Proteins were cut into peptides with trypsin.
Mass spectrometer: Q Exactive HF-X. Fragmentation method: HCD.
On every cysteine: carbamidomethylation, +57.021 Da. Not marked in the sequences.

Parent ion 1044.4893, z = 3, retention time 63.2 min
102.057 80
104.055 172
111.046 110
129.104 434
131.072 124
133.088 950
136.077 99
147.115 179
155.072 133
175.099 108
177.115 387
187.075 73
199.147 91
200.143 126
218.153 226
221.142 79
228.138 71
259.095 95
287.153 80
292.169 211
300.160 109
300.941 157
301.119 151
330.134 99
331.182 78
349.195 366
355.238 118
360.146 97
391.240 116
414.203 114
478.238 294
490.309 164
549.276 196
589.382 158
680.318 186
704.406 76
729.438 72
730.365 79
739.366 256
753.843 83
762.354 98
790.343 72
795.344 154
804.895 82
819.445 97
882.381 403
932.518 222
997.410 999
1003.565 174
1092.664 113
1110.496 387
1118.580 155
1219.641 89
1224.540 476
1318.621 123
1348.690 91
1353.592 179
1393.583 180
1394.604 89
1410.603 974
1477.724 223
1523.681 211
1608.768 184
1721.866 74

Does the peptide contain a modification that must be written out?
None.

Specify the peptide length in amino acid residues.
28 residues long.

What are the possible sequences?
  YKVVVDDIADTEEMLGENLDSDMAEMAK, near certain

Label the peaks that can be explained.
- 102.057: imm E
- 104.055: imm M
- 129.104: y(1)-H2O+
- 136.077: imm Y
- 147.115: y(1)+
- 175.099: y(3)++
- 187.075: int. AD
- 199.147: int. VV
- 200.143: y(2)-H2O+
- 218.153: y(2)+
- 228.138: int. NL
- 259.095: int. EE
- 292.169: b(2)+
- 300.160: int. DIA
- 301.119: int. GEN
- 330.134: int. VDD
- 331.182: y(3)-H2O+
- 349.195: y(3)+
- 360.146: int. TEE
- 391.240: b(3)+
- 414.203: int. LGEN
- 478.238: y(4)+
- 490.309: b(4)+
- 549.276: y(5)+
- 589.382: b(5)+
- 680.318: y(6)+
- 704.406: b(6)+
- 730.365: b(13)-H2O++
- 739.366: b(13)++
- 753.843: y(14)-NH3++
- 762.354: y(14)++
- 795.344: y(7)+
- 804.895: b(14)++
- 882.381: y(8)+
- 932.518: b(8)+
- 997.410: y(9)+
- 1003.565: b(9)+
- 1110.496: y(10)+
- 1118.580: b(10)+
- 1219.641: b(11)+
- 1224.540: y(11)+
- 1348.690: b(12)+
- 1353.592: y(12)+
- 1393.583: y(13)-NH3+
- 1410.603: y(13)+
- 1477.724: b(13)+
- 1523.681: y(14)+
- 1608.768: b(14)+
- 1721.866: b(15)+

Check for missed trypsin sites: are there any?
1 found, after K2.

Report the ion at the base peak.
The identity of the m/z 997.410 peak is y(9)+: the last 9 residues (DSDMAEMAK), charge 1+.

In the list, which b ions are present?
b2, b3, b4, b5, b6, b8, b9, b10, b11, b12, b13, b14 and b15.